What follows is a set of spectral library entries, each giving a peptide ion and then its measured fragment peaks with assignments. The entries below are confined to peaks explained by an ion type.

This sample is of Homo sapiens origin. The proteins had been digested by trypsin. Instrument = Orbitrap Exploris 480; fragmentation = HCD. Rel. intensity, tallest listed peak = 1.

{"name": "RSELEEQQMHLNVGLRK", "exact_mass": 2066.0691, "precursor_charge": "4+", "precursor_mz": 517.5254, "mass_to_charge": [129.102, 130.087, 147.113, 373.181, 458.275, 468.794, 473.321, 486.265, 534.311, 587.313, 589.829, 615.313, 653.859, 686.433, 726.893, 799.505, 936.578], "h": [1.000, 0.346, 0.588, 0.759, 0.186, 0.201, 0.231, 0.637, 0.262, 0.191, 0.293, 0.493, 0.281, 0.218, 0.130, 0.280, 0.143], "ion": ["y_1-H2O", "y_1-NH3", "y_1", "b_3", "a_4", "y_8^2", "y_4", "b_4", "y_9^2", "a_5", "y_10-NH3^2", "b_5", "y_11-NH3^2", "y_6", "y_12^2", "y_7", "y_8"]}
ID confidence: 99%